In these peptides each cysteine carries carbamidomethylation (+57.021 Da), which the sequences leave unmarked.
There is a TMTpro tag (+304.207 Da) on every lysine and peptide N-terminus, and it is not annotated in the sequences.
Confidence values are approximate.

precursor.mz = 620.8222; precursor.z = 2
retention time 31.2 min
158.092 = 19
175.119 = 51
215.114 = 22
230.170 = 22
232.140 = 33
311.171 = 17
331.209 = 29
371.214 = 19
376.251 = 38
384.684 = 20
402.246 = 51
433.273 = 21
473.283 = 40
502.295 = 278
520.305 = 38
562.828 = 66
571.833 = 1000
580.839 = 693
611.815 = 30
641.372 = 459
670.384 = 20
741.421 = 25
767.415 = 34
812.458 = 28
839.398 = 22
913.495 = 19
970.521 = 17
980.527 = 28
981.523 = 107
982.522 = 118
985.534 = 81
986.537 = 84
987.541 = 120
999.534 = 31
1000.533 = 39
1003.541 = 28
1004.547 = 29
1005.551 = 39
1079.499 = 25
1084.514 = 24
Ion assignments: 175.119: y1 +R, 232.140: y2 +G, 331.209: y3 +V, 402.246: y4 +A, 473.283: y5 +A, 641.372: y7 +PA, 376.251: b1 +A, 433.273: b2 +G, 839.398: b6, 158.092: y1-NH3, 215.114: y2-NH3, 767.415: y9-H3PO4, 502.295: b3-H3PO4, 670.384: b5-H3PO4, 741.421: b6-H3PO4, 812.458: b7-H3PO4, 571.833: p-H3PO4^2, 611.815: p-H2O^2, 311.171: PAAA internal
Match: AGS[+79.9663]PAAAVGR
How sure: 99%
PTMs: phosphorylation on S3
Elemental formula: C43[13C]7H87N14[15N]2O18P
Share of listed intensity explained: 57%
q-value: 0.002
Protein match: 7SK snRNA methylphosphate capping enzyme (MEPCE, Q7L2J0)
Species: Homo sapiens
Neutral mass: 1239.630 Da
Cleavage: one end was not made by the enzyme
Order not fixed by the main ion series: P4-A5

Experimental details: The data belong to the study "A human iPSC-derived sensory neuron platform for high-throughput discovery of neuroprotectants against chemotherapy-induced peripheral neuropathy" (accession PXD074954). The specimen is from Homo sapiens. The proteins underwent trypsin digestion. Data were collected with HCD fragmentation on Orbitrap Ascend.